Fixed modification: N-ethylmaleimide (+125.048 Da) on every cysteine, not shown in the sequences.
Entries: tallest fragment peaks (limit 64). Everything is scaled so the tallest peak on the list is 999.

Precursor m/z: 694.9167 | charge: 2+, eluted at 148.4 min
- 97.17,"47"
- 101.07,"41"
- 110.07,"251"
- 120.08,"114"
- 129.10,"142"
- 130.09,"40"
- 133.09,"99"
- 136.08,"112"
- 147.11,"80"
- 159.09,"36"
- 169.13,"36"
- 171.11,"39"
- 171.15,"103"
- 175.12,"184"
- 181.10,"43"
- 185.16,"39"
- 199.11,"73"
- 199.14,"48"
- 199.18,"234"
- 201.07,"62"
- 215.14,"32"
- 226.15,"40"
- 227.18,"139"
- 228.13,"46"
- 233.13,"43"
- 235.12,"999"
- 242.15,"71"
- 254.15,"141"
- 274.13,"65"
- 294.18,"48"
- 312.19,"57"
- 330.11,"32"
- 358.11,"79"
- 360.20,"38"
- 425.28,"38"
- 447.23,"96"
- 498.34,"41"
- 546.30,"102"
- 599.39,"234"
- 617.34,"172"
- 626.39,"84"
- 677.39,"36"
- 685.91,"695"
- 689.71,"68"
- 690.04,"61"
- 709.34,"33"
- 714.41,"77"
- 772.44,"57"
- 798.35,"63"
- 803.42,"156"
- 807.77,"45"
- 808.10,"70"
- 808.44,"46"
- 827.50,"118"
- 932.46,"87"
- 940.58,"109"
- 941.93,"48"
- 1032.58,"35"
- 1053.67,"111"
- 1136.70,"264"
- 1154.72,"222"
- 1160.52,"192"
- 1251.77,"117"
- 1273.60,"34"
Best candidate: HPTIILDTPILR, very high
Modifications: none
Intensity explained: 60%
Cleavages seen: 9 of 11
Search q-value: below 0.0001
Source protein: Insulin-degrading enzyme (Ide, P22817)
Species: Drosophila melanogaster
Residues whose order the peaks leave open: P9-L11
Fragment assignments: 175.12 y1; 498.34 y4; 599.39 y5; 714.41 y6; 827.50 y7; 940.58 y8; 1053.67 y9; 1154.72 y10; 1251.77 y11; 626.39 y11++; 235.12 b2; 1136.70 y10-H2O; 772.44 b7-H2O; 685.91 parent-H2O++; 171.11 PT-CO internal; 181.10 PT-H2O internal; 199.11 PT internal; 199.18 II-CO internal; 215.14 TI internal; 227.18 II internal; 294.18 PTI-H2O internal; 312.19 PTI internal; 425.28 PTII internal; 110.07 imm(H)

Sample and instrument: The sample originates from Drosophila melanogaster. Recorded for this sample: strain: S2R+; material: cells; genotype: control knockdown (lacZ dsRNA). Proteins were cut into peptides with trypsin. Measured on Q Exactive Plus (HCD).